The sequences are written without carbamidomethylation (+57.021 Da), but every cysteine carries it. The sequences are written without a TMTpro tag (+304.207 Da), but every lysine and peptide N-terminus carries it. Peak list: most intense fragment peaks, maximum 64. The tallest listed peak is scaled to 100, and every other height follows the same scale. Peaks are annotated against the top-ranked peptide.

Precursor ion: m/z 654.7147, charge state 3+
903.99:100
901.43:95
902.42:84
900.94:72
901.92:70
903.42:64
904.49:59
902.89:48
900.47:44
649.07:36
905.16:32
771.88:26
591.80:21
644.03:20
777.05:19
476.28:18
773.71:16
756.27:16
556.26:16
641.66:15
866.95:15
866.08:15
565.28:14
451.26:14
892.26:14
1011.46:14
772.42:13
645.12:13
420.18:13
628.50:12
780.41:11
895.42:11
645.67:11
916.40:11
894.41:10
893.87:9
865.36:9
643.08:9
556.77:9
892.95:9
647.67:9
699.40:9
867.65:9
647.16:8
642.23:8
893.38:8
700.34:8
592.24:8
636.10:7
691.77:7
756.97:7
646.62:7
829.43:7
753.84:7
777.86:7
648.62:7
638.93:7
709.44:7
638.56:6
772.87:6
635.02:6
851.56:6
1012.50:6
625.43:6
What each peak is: 451.26 = y1 +K; 565.28 = y2 +N; 780.41 = y4 +QS; 851.56 = y5 +A; 1011.46 = y6 +C; 771.88 = y8 2+ +KV; 420.18 = b1 +D; 476.28 = b3 2+ +KV; 591.80 = b5 2+ +CA; 699.40 = b7 2+ +QS; 756.27 = b8 2+ +N; 556.26 = b4 2+ or y7 2+; 649.07 = precursor-H2O 3+; 1012.50 = y6 iso1
Possible peptides:
1. DKVCAQSNK (confidence 90%)
Formula: C65[13C]21H147N17[15N]6O25S | Explained intensity: 17% | Cleavages seen: 6 of 8 | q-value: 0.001 | Observed mass: 1961.122 Da

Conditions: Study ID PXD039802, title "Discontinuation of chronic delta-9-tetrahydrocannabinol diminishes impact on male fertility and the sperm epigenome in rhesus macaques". The sample was taken from Macaca mulatta. Sample conditions: run type: fraction series; material: seminal fluid; mixed conditions: pre-THC, moderate THC, heavy THC and post-discontinuation samples plus pooled reference. Digestion enzyme: trypsin. Data acquired on Orbitrap Fusion. Fragment masses are of low resolution, good to about 0.5 m/z.